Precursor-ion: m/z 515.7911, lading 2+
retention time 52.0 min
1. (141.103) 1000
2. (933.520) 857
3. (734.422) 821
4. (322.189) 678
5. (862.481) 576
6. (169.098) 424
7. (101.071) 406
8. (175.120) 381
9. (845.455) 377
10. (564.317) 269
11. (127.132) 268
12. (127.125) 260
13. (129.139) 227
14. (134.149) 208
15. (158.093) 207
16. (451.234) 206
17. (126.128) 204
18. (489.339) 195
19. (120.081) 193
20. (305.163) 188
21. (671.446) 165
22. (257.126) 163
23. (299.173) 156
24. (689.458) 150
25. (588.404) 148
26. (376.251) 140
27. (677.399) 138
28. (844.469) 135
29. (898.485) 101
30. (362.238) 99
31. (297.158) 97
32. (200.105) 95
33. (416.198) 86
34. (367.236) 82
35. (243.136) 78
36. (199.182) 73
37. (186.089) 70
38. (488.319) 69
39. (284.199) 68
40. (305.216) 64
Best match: PAQGLIEFR, 99%
PTMs: none | Theoretical neutral mass: 1029.5607 Da | Precursor error: +6.7 ppm | Matched intensity: 75% | Backbone bonds with an ion: 8 of 8 | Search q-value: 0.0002 | Specificity: one end was not made by the enzyme | Order not fixed by the main ion series: none
Interpreted peaks:
101.071,Q immonium
120.081,F immonium
141.103,a2
158.093,y1-17
169.098,b2
175.120,y1
186.089,internal QG
200.105,internal AQ
243.136,internal IE
257.126,internal AQG
284.199,internal GLI
297.158,b3
299.173,internal QGL
305.163,y2-17
322.189,y2
451.234,y3
564.317,y4
677.399,y5
734.422,y6
844.469,y7-18
845.455,y7-17
862.481,y7
933.520,y8

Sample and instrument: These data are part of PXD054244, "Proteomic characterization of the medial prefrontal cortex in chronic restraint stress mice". Organism(s): Mus musculus. Sample details: material: medial prefrontal cortex. Protease: trypsin. These spectra were measured on Orbitrap Fusion Lumos.